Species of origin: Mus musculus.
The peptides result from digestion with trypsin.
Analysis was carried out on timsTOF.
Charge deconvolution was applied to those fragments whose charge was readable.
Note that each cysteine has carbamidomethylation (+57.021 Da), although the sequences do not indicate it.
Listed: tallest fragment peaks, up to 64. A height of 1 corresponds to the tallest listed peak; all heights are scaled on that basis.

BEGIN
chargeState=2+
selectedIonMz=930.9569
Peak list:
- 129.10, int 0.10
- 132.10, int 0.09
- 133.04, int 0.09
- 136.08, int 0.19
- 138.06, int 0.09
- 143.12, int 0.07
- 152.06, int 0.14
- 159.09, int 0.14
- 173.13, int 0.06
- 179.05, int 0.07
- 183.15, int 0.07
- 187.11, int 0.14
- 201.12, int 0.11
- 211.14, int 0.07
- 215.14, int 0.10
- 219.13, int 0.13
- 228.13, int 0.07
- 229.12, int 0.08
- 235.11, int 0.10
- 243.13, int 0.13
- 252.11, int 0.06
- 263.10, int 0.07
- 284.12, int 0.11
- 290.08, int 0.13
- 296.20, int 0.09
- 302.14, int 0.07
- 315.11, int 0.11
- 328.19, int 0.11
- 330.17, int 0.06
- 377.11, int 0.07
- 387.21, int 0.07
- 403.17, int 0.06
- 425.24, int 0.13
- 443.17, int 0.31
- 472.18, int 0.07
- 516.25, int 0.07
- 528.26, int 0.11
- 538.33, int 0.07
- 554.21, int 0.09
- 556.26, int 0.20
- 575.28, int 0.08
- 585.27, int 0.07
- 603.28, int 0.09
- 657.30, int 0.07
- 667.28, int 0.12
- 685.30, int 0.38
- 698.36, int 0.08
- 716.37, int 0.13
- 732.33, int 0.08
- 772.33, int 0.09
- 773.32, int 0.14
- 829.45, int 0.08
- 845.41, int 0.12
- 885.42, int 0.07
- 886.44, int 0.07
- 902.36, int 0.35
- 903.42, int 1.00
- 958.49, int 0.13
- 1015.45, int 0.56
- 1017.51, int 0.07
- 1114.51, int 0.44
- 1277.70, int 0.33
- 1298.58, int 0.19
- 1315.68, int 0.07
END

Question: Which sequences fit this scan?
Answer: LLCESLLEPGCQLESL (0.99)

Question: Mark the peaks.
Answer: 132.10 y1 | 219.13 y2 | 903.42 y8 | 387.21 b3 | 516.25 b4 | 603.28 b5 | 716.37 b6 | 829.45 b7 | 958.49 b8 | 201.12 y2-H2O | 330.17 y3-H2O | 732.33 y6-NH3 | 885.42 y8-H2O | 1015.45 y9-NH3 | 585.27 b5-H2O | 698.36 b6-H2O | 575.28 a5 | 284.12 int(EPG) | 315.11 int(PGC) | 377.11 int(CES) | 403.17 int(LCE) | 443.17 int(PGCQ) | 556.26 int(PGCQL) | 685.30 int(PGCQLE) | 133.04 immonium C(cam)

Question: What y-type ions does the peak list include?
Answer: y1, y2 and y8.